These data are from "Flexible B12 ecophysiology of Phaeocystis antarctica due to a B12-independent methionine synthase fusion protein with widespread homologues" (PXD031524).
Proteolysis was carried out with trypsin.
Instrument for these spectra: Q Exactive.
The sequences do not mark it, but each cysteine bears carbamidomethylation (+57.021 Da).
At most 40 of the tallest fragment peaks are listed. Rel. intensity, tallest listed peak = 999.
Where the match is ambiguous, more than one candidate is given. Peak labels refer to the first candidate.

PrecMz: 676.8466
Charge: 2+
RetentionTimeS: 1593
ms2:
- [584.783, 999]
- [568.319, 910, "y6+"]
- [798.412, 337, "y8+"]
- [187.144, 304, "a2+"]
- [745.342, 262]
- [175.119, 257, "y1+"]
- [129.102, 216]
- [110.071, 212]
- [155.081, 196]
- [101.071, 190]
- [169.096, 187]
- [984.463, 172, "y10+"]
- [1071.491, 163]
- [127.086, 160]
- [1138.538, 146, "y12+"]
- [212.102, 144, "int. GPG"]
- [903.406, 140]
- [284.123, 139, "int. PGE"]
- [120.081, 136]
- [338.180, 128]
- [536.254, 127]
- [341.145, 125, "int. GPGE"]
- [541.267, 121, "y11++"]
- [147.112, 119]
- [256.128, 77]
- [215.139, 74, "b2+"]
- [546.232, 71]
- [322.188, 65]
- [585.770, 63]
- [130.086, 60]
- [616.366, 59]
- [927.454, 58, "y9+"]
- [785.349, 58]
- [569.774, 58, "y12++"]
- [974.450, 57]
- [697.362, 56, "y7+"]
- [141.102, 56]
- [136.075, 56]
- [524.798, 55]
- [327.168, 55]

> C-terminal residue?
That is arginine (R).

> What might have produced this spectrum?
- TLGPGETEPPAGAR (99%)

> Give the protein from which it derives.
ShKT domain-containing protein (PANT1444_LOCUS17169, A0A7S0F485), residues 100 to 113.

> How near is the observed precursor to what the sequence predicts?
With a calculated m/z of 676.8439, the error comes to +4.0 ppm.

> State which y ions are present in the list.
y1, y6, y7, y8, y9, y10, y11 and y12.